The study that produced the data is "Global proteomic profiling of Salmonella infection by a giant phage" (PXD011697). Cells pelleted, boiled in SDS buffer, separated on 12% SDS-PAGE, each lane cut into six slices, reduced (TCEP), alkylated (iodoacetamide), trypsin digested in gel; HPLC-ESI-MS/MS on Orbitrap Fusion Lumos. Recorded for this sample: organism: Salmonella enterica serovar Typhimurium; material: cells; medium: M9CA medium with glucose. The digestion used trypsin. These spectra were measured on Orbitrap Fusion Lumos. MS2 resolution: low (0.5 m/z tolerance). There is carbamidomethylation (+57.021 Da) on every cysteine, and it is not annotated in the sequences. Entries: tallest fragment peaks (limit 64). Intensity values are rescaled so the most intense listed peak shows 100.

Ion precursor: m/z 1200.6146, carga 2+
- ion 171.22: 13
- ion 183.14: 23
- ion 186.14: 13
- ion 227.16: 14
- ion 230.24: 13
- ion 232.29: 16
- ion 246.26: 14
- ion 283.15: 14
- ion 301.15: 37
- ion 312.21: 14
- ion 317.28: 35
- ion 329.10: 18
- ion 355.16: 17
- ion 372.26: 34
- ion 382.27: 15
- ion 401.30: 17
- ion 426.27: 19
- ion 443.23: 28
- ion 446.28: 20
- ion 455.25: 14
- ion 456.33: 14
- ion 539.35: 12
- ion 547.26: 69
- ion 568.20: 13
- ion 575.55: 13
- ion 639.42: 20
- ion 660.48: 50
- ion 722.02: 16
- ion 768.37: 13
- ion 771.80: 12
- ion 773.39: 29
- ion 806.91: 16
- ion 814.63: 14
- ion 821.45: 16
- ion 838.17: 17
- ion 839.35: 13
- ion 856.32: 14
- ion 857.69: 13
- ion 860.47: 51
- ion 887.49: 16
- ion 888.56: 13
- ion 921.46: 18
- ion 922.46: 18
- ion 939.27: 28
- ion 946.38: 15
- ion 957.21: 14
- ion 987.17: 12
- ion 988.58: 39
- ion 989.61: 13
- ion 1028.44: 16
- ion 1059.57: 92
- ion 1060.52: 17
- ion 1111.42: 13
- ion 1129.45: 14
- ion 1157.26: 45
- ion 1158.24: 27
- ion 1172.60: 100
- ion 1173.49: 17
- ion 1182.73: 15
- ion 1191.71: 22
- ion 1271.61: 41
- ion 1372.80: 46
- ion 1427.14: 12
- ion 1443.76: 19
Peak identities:
186.14	b2+
283.15	b3-H2O+
301.15	b3+
317.28	y3+
355.16	b4-NH3+
372.26	b4+
426.27	b5-NH3+
443.23	b5+
446.28	y4+
547.26	y5+
660.48	y6+
773.39	y7+
856.32	b10+
860.47	y8+
939.27	b11-H2O+
957.21	b11+
988.58	y9+
989.61	y9+ isotope
1028.44	b12+
1059.57	y10+
1060.52	y10+ isotope
1111.42	b13-H2O+
1129.45	b13+
1172.60	y11+
1173.49	y11+ isotope
1191.71	p-H2O++
1271.61	y12+
1372.80	y13+
1443.76	y14+
Proposed peptide: ANDAAGD(-18.01)GTTTATVLAQSIITEGLK 0.40; ANDAAGDGT(-18.01)TTATVLAQSIITEGLK 0.20; ANDAAGDGTT(-18.01)TATVLAQSIITEGLK 0.20; ANDAAGDGTTT(-18.01)ATVLAQSIITEGLK 0.05
The doubt is over which residue is modified.